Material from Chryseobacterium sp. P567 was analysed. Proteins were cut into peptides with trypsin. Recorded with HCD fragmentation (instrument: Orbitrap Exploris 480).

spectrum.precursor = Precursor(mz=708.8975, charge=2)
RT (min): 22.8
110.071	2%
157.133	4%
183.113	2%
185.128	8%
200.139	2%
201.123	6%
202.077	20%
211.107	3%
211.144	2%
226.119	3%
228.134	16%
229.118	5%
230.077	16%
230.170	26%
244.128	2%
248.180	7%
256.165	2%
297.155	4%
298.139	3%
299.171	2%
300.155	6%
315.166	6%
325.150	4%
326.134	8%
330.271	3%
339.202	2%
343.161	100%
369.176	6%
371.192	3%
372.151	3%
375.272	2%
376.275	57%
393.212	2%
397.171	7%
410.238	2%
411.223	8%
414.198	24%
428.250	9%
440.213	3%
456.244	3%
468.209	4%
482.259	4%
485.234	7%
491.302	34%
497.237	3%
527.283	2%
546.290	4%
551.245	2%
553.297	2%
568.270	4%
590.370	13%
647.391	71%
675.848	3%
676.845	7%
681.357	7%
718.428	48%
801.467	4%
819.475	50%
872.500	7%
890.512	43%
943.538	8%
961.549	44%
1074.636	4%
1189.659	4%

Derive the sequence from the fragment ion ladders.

Precursor: m/z 708.8975; charge: 2+; neutral mass: 1415.780 Da.

y ladder, read from the C-terminal end, beginning with water plus a proton (19.018):
y1 376.275: +357.257 = K(+229.16)
y2 491.302: +115.027 = D
y3 590.370: +99.068 = V
y4 647.391: +57.021 = G
y5 718.428: +71.037 = A
y6 819.475: +101.047 = T
y7 890.512: +71.037 = A
y8 961.549: +71.037 = A
y9 1074.636: +113.087 = L/I
y10 1189.659: +115.023 = D
What remains between the final y ion and the whole peptide (MH+)? 227.13 = possibly A + R, or L/I + N, or Q + V (order not shown)

b ions, from the N-terminus, starting at a proton (1.007):
b2 228.134: +227.127 = possibly A + R, or L/I + N, or Q + V (order not shown)
b3 343.161: +115.027 = D
b4 456.244: +113.083 = L/I
b5 527.283: +71.039 = A

The steps fix <gap 227.127>DLAATAGVDK(tmt), where a mass stands for residues that they leave open. L is written for L/I.

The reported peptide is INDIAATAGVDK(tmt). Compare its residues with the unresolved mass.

227.127 Da is IN, whose residues add up to 227.127.
Peptide mass: 1415.782 Da (calculated).

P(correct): 0.99
Interpreted peaks: 376.275 = y1, 491.302 = y2, 590.370 = y3, 647.391 = y4, 718.428 = y5, 819.475 = y6, 410.238 = y6^2, 890.512 = y7, 961.549 = y8, 1074.636 = y9, 1189.659 = y10, 228.134 = b2, 343.161 = b3, 456.244 = b4, 527.283 = b5, 801.467 = y6-18, 872.500 = y7-18, 943.538 = y8-18, 211.107 = b2-17, 325.150 = b3-18, 326.134 = b3-17, 681.357 = b7-18, 200.139 = a2, 315.166 = a3, 428.250 = a4, 157.133 = internal-IA-28, 185.128 = internal-IA, 201.123 = internal-DI-28, 226.119 = internal-AAT-18, 229.118 = internal-DI, 230.077 = internal-ND, 244.128 = internal-AAT, 256.165 = internal-IAA, 300.155 = internal-DIA, 371.192 = internal-DIAA, 414.198 = internal-NDIA, 230.170 = intact tag